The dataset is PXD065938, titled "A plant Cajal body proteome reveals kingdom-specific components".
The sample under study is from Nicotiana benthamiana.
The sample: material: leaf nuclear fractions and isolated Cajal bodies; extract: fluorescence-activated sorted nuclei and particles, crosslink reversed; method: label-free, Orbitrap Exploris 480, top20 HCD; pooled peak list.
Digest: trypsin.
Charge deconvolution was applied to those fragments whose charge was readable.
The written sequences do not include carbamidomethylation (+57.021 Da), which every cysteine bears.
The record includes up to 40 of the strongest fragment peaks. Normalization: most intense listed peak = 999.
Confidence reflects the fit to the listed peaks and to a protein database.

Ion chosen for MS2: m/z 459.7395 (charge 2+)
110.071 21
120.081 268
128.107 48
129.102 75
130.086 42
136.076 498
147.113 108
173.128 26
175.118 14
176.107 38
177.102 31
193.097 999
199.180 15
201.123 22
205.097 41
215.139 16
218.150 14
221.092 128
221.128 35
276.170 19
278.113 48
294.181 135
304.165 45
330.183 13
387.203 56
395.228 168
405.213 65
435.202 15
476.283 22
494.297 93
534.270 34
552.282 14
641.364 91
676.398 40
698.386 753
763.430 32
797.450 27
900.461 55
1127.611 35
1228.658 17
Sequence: GYGFVTFK [high, 99%]
Chemical formula: C46H63N9O11 | Calculated monoisotopic mass: 917.4647 Da | Precursor error: -0.3 ppm | Residues whose order the peaks leave open: G1-Y2
What each peak is:
193.097 a2+
698.386 y6+
136.076 imm. Y
120.081 imm. F
395.228 y3+
294.181 y2+
221.092 b2+
147.113 y1+
494.297 y4+
641.364 y5+
129.102 y1-H2O+
405.213 int. GFVT
278.113 b3+
304.165 int. GFV
130.086 y1-NH3+
205.097 int. GF
177.102 int. GF-CO
173.128 int. VT-CO
201.123 int. VT
476.283 y4-H2O+
276.170 y2-H2O+